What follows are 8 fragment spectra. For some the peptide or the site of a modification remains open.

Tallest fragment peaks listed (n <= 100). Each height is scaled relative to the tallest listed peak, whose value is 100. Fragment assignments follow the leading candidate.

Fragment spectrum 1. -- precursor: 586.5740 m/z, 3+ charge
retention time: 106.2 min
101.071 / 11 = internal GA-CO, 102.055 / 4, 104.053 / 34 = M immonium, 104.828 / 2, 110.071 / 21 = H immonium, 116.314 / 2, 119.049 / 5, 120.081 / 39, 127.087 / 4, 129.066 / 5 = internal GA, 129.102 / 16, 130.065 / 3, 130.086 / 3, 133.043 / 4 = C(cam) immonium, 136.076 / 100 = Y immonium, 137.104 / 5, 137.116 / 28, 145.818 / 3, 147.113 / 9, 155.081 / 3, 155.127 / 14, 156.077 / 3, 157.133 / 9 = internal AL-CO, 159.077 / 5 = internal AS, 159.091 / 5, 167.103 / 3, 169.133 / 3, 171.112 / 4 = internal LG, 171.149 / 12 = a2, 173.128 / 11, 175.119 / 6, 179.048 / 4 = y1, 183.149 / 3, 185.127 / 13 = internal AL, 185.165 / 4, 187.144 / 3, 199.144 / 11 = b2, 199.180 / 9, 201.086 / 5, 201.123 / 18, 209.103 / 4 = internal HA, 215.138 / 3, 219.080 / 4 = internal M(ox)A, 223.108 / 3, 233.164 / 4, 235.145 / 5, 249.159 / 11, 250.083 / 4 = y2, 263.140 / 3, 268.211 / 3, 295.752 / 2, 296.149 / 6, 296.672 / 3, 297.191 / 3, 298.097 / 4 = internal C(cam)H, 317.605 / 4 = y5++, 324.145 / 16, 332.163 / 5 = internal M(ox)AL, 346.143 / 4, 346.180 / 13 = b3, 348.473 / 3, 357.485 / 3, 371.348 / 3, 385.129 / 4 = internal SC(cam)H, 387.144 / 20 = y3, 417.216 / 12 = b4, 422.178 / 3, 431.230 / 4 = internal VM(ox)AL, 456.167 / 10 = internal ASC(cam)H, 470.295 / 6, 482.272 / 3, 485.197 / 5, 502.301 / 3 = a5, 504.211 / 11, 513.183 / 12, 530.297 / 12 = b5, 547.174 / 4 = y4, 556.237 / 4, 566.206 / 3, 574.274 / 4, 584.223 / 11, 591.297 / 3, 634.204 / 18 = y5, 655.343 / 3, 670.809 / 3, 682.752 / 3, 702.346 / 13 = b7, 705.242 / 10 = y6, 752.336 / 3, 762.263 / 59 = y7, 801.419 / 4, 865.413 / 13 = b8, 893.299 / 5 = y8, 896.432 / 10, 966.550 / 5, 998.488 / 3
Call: VVM(ox)ALGDYMGASC(cam)HAC(cam)
Certainty: confident, 99%

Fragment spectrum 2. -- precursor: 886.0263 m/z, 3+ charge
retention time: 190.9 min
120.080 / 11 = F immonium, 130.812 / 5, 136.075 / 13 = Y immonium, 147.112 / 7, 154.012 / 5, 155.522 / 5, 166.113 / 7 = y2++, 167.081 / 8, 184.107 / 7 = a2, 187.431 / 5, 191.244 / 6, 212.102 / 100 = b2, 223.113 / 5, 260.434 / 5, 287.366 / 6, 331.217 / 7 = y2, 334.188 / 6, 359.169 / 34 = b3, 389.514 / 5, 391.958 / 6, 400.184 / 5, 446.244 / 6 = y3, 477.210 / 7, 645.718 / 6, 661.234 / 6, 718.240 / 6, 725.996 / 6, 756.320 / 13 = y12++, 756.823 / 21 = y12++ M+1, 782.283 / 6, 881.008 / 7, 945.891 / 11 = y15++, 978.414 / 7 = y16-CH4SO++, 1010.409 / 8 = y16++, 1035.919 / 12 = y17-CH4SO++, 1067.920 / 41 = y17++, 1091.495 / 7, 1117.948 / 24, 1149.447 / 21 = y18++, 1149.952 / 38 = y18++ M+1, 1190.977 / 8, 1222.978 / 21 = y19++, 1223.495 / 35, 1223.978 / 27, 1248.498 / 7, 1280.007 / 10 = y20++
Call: PNFYDETYDYGGFTMM(ox)FDDRR
Certainty: possible, 45%
Close rivals: PNFYDETYDYGGFTM(ox)MFDDRR (possible, 45%)
The doubt is over which residue is modified.

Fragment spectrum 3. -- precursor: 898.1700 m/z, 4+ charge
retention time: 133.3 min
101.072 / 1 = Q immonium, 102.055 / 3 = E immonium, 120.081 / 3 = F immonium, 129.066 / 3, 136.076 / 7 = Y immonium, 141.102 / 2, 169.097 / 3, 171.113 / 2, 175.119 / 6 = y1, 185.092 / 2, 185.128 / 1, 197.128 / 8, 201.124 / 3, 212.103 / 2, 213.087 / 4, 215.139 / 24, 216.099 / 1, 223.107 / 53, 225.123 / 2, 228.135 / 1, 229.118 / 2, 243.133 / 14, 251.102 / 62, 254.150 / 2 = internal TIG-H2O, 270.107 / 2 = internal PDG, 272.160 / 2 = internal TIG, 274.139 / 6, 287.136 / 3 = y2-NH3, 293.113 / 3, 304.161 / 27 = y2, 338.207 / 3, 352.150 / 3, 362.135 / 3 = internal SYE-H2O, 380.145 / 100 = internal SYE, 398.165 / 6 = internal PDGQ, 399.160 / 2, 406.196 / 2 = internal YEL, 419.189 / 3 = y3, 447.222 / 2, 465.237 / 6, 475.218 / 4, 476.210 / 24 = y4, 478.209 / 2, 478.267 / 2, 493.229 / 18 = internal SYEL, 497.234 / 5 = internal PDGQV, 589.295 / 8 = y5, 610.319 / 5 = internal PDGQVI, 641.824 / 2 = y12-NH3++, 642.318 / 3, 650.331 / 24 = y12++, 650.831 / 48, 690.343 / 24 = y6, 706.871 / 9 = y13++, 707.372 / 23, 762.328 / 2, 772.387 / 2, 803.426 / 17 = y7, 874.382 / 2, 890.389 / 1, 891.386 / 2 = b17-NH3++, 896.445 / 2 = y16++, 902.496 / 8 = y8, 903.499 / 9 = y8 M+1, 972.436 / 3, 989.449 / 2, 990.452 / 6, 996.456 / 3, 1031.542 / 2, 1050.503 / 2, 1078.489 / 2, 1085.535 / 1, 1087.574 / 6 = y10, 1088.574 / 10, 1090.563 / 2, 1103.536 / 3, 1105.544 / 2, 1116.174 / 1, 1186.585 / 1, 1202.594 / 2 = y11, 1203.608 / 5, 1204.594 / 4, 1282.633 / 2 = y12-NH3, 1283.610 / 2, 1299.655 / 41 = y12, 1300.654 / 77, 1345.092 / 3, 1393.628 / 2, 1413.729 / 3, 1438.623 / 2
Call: DFENEMATAASSSSLEKSYELPDGQVITIGN(deam)ER
Certainty: probable, 90%

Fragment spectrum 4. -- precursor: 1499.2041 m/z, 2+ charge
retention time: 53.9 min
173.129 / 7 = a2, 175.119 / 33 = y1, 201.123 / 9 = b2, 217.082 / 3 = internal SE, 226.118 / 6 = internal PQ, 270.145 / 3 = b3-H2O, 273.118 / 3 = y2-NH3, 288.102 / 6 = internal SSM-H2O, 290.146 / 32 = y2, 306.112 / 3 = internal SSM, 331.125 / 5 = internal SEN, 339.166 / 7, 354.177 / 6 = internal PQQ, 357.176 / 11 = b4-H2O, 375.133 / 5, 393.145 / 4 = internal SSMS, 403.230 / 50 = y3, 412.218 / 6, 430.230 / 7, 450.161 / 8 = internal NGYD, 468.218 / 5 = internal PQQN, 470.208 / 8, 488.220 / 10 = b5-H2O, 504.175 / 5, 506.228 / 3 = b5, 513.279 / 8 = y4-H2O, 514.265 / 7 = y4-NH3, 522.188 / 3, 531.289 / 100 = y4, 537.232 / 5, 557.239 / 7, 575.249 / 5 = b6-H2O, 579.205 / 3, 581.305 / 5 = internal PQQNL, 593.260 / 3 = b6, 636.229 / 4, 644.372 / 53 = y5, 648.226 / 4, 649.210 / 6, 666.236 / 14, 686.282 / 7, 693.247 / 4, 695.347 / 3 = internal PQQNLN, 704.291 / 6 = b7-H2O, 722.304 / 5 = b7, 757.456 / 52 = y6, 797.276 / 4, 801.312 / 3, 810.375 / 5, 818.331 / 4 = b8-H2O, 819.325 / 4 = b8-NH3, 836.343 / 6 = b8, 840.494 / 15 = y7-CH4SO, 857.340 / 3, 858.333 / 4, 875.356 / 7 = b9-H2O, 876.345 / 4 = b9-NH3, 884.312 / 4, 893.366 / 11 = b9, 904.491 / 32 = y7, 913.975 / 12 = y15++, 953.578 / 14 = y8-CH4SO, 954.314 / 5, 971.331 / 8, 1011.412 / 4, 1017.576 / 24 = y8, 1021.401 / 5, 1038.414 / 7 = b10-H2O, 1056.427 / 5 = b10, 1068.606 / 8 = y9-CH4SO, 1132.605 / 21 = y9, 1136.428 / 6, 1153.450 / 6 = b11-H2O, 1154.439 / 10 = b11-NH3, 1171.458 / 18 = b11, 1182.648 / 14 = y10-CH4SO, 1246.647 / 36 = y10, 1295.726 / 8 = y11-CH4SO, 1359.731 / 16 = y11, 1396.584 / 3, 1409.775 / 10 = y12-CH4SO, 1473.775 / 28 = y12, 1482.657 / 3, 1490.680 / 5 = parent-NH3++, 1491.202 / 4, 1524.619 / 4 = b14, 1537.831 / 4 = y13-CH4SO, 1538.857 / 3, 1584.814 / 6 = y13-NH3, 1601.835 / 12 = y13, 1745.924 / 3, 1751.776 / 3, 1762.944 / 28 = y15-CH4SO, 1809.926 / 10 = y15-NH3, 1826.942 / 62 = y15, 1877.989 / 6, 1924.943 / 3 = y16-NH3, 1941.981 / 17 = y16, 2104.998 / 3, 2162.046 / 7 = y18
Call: SISSMSENGYDPQQNLNDLM(ox)LLQLDR
Certainty: confident, 99%

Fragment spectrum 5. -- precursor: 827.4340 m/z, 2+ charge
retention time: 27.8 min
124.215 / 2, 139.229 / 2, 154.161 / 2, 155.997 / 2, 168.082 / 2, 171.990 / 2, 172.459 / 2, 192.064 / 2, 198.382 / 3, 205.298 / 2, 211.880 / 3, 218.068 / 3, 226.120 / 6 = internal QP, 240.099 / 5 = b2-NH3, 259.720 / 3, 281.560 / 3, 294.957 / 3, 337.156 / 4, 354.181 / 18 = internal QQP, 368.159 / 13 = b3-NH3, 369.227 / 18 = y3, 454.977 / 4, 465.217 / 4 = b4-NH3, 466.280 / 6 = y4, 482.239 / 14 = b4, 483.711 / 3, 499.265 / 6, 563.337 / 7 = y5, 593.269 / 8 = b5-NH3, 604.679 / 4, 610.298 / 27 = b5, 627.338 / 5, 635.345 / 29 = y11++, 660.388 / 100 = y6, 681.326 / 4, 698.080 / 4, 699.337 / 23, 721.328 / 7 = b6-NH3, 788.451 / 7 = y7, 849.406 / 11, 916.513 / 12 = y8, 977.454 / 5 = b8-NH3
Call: QQQPQQQQPPPPPR
Certainty: confident, 99%

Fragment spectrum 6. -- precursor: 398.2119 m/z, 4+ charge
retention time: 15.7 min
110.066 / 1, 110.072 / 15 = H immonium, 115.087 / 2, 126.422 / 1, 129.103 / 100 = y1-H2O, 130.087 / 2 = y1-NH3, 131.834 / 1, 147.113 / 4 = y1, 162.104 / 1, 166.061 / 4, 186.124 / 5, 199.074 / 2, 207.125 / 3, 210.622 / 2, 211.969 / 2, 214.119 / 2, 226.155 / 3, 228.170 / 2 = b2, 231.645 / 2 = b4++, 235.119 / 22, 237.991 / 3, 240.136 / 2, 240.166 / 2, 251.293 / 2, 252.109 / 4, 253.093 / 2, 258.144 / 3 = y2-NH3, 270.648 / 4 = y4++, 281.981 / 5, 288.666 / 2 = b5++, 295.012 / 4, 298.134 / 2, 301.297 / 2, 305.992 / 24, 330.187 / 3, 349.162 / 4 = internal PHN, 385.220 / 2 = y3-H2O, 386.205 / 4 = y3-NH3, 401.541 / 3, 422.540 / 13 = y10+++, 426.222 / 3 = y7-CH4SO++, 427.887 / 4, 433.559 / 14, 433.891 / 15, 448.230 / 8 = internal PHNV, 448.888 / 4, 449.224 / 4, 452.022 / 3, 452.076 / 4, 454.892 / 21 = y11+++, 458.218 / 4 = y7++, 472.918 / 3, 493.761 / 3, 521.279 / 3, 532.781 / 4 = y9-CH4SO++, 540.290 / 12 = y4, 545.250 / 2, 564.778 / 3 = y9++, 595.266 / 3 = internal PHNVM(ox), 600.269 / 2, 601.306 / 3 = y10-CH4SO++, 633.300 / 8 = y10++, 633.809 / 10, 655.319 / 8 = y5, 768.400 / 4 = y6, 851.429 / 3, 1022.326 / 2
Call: VKPHNVM(ox)IDHQQK
Certainty: confident, 99%

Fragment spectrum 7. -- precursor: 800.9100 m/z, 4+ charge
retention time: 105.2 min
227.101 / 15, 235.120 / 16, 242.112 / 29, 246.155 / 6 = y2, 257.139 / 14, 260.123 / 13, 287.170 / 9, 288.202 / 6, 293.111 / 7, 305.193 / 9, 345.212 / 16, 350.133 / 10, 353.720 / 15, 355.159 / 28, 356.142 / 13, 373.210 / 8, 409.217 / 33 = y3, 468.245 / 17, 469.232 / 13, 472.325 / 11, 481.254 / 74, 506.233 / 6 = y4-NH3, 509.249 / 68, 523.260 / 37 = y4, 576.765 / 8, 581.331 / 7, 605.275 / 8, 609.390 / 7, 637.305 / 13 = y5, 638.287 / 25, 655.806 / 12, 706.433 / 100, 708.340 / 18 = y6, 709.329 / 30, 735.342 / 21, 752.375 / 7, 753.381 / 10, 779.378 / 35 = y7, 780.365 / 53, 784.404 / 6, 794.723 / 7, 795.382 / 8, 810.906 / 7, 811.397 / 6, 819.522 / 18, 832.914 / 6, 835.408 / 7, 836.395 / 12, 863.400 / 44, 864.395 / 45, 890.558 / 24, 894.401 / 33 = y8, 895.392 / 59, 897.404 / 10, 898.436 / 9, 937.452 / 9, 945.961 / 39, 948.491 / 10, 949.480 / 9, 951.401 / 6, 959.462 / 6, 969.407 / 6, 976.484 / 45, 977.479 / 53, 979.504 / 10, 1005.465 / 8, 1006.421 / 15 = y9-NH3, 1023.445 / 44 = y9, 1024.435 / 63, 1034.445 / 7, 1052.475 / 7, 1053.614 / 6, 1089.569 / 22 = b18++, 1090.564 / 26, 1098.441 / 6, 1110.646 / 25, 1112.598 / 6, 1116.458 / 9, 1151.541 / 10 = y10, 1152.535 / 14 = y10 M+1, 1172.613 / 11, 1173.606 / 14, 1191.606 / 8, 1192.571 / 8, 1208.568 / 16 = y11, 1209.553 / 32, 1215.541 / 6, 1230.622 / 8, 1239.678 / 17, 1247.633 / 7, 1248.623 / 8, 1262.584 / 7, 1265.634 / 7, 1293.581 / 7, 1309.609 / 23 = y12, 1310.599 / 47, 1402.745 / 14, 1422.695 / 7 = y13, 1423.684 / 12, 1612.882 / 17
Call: (ac)-RNGPYRQLFHPEQLITGKEDAANNYAR
Certainty: probable, 90%

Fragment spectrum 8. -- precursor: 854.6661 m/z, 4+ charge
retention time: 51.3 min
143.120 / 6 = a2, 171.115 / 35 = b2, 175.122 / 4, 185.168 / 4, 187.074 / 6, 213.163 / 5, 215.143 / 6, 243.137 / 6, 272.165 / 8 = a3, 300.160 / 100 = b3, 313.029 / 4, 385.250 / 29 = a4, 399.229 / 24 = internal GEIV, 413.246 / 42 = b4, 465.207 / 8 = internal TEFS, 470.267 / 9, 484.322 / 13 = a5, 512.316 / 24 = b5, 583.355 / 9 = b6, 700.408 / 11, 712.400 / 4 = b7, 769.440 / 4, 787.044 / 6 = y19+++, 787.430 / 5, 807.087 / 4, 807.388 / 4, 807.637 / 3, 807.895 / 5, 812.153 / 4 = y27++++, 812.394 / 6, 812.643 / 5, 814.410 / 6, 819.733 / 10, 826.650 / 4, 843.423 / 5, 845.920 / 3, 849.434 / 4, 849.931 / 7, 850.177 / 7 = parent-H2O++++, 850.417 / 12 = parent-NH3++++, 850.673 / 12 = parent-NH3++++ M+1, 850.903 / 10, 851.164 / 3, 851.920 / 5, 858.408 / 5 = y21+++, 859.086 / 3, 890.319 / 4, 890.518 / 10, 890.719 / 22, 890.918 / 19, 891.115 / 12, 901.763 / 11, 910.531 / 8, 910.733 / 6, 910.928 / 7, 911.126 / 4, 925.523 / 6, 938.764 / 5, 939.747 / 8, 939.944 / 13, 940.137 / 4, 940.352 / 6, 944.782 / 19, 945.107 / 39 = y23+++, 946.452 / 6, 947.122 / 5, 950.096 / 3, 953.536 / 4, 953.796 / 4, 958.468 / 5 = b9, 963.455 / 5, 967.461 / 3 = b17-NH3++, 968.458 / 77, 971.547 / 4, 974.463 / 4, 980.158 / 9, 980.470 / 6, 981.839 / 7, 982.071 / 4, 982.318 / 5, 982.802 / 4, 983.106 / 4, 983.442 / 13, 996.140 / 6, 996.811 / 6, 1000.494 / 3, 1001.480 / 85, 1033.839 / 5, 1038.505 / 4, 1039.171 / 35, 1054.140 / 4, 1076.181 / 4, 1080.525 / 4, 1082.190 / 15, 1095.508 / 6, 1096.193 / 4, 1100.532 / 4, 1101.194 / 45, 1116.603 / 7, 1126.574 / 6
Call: IGEIVAEMDVPLHC(cam)RTEFSTQEEEQLRAQ
Certainty: probable, 90%

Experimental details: Organism(s): Homo sapiens. Ion dissociation was performed by HCD.